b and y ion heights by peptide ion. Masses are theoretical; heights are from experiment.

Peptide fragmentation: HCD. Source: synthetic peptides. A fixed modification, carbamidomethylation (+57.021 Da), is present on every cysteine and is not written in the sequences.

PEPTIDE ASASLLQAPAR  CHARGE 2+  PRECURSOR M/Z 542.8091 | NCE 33
159.076 = 19.2 b2
175.119 = 27.4 y1
230.114 = 7.2 b3
246.156 = 2.0 y2
317.146 = 7.3 b4
328.198 = 1.4 y6^2+
343.209 = 25.3 y3
414.246 = 45.8 y4
428.256 = 1.6 y8^2+
430.230 = 3.6 b5
507.291 = 1.5 y10^2+
542.305 = 71.9 y5
543.314 = 22.3 b6
655.389 = 100.0 y6
768.473 = 36.7 y7
855.505 = 48.3 y8
926.542 = 19.9 y9
1013.574 = 2.4 y10

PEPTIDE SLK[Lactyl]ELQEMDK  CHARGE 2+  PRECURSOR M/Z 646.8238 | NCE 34
147.113 = 36.3 y1
201.123 = 32.8 b2
262.140 = 31.9 y2
393.180 = 34.2 y3
401.239 = 42.6 b3
522.223 = 34.9 y4
530.282 = 7.3 b4
546.766 = 28.5 y8^2+
650.281 = 32.2 y5
763.365 = 70.9 y6
892.408 = 100.0 y7
1092.524 = 93.9 y8

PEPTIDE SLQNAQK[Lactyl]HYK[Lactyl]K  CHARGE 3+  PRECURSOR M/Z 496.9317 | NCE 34
147.113 = 69.9 y1
201.123 = 73.8 b2
329.182 = 7.2 b3
347.229 = 80.8 y2
488.267 = 18.7 y6^2+
490.251 = 5.7 b8^2+
510.292 = 91.4 y3
514.262 = 9.5 b5
523.785 = 57.8 y7^2+
580.807 = 73.8 y8^2+
644.836 = 22.7 y9^2+
647.351 = 100.0 y4
847.467 = 74.3 y5
975.526 = 28.8 y6
1046.563 = 46.8 y7
1160.606 = 10.9 y8

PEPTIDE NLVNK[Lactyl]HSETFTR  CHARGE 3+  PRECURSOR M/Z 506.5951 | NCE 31
175.119 = 41.9 y1
228.134 = 45.9 b2
262.645 = 0.5 y4^2+
276.167 = 10.2 y2
327.166 = 0.4 y5^2+
327.203 = 5.9 b3
423.235 = 8.8 y3
439.212 = 33.4 y7^2+
524.283 = 23.2 y4
539.270 = 40.2 y8^2+
548.275 = 0.7 b9^2+
596.291 = 68.2 y9^2+
641.362 = 2.6 b5
645.826 = 100.0 y10^2+
653.325 = 16.9 y5
702.367 = 17.8 y11^2+
740.357 = 75.7 y6
778.421 = 1.2 b6
865.453 = 2.2 b7
877.416 = 55.5 y7
1077.532 = 9.3 y8
1191.575 = 1.6 y9

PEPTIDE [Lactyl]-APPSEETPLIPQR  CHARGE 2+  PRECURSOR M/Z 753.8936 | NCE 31
144.066 = 2.8 b1
175.119 = 10.9 y1
241.118 = 7.6 b2
303.178 = 1.2 y2
400.230 = 48.4 y3
425.203 = 0.3 b4
513.314 = 2.9 y4
554.246 = 1.2 b5
626.398 = 0.5 y5
633.838 = 10.3 y11^2+
682.364 = 100.0 y12^2+
683.288 = 1.2 b6
723.451 = 18.9 y6
784.336 = 2.3 b7
824.499 = 7.4 y7
881.389 = 0.9 b8
953.541 = 4.7 y8
994.473 = 1.2 b9
1082.584 = 1.6 y9
1107.557 = 1.0 b10
1169.616 = 5.8 y10
1266.669 = 14.2 y11
1363.722 = 0.1 y12

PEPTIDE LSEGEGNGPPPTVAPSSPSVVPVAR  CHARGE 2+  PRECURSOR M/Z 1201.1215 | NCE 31
175.119 = 21.0 y1
201.123 = 1.0 b2
246.156 = 9.7 y2
387.187 = 1.3 b4
442.277 = 54.6 y4
516.230 = 1.2 b5
541.346 = 24.8 y5
573.251 = 2.3 b6
640.414 = 0.4 y6
687.294 = 2.0 b7
744.316 = 6.7 b8
780.941 = 11.8 y16^2+
824.499 = 24.3 y8
829.467 = 43.7 y17^2+
841.369 = 12.1 b9
857.978 = 15.6 y18^2+
911.531 = 6.9 y9
914.999 = 1.9 y19^2+
938.421 = 1.0 b10
943.510 = 3.5 y20^2+
998.563 = 1.4 y10
1008.031 = 1.1 y21^2+
1095.616 = 100.0 y11
1101.063 = 0.8 y23^2+
1136.522 = 0.5 b12
1144.579 = 2.1 y24^2+
1166.653 = 45.3 y12
1235.590 = 10.1 b13
1265.721 = 8.0 y13
1306.627 = 6.5 b14
1403.680 = 1.1 b15
1463.822 = 10.9 y15
1560.874 = 7.4 y16
1657.927 = 4.7 y17
1714.949 = 8.8 y18
1959.966 = 3.8 b21

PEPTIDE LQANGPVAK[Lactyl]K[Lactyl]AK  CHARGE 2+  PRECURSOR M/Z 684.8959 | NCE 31
147.113 = 8.2 y1
218.150 = 12.8 y2
242.150 = 100.0 b2
313.187 = 21.9 b3
418.266 = 20.0 y3
427.230 = 4.4 b4
443.274 = 5.8 y7^2+
471.785 = 3.0 y8^2+
484.251 = 2.6 b5
618.382 = 24.7 y4
628.354 = 1.5 y11^2+
689.419 = 36.7 y5
751.410 = 0.3 b8
788.488 = 2.9 y6
885.540 = 34.2 y7
942.562 = 31.1 y8
1056.605 = 40.9 y9
1127.642 = 60.5 y10
1151.642 = 0.3 b10
1222.679 = 1.0 b11
1255.700 = 0.9 y11

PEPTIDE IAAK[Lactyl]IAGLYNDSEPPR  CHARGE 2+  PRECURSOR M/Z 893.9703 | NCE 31
175.119 = 20.0 y1
185.128 = 4.0 b2
256.166 = 2.5 b3
369.224 = 100.0 y3
456.282 = 11.2 b4
487.289 = 0.3 b9^2+
498.267 = 1.5 y4
569.366 = 2.1 b5
585.299 = 5.3 y5
609.791 = 0.3 y11^2+
640.403 = 0.4 b6
645.340 = 0.1 b12^2+
697.424 = 0.9 b7
700.326 = 0.9 y6
810.508 = 0.3 b8
814.369 = 3.2 y7
977.432 = 8.3 y8
1087.615 = 0.1 b10
1090.516 = 3.8 y9
1147.538 = 13.9 y10
1218.575 = 17.9 y11
1331.659 = 11.5 y12
1531.775 = 0.8 y13
1602.812 = 0.2 y14

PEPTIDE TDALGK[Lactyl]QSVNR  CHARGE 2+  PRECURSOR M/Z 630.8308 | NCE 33
175.119 = 21.8 y1
217.082 = 40.9 b2
288.119 = 54.3 b3
289.162 = 10.8 y2
388.230 = 5.1 y3
458.225 = 1.8 b5
475.262 = 21.6 y4
487.275 = 5.0 y8^2+
603.321 = 30.8 y5
658.341 = 1.7 b6
803.437 = 16.6 y6
860.458 = 100.0 y7
973.543 = 27.1 y8
1044.580 = 15.4 y9

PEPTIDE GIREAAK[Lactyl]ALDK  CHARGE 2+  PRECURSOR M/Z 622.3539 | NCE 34
147.113 = 61.2 y1
171.113 = 7.5 b2
262.140 = 72.8 y2
327.214 = 5.9 b3
375.224 = 30.3 y3
399.727 = 28.7 b7^2+
435.246 = 14.1 b8^2+
446.261 = 21.6 y4
456.257 = 5.0 b4
459.251 = 2.6 y8^2+
527.294 = 3.4 b5
537.301 = 4.2 y9^2+
598.331 = 21.4 b6
646.377 = 5.8 y5
717.414 = 4.8 y6
788.451 = 5.9 y7
798.447 = 53.0 b7
869.484 = 100.0 b8
917.494 = 10.4 y8
982.568 = 57.8 b9
1097.595 = 89.1 b10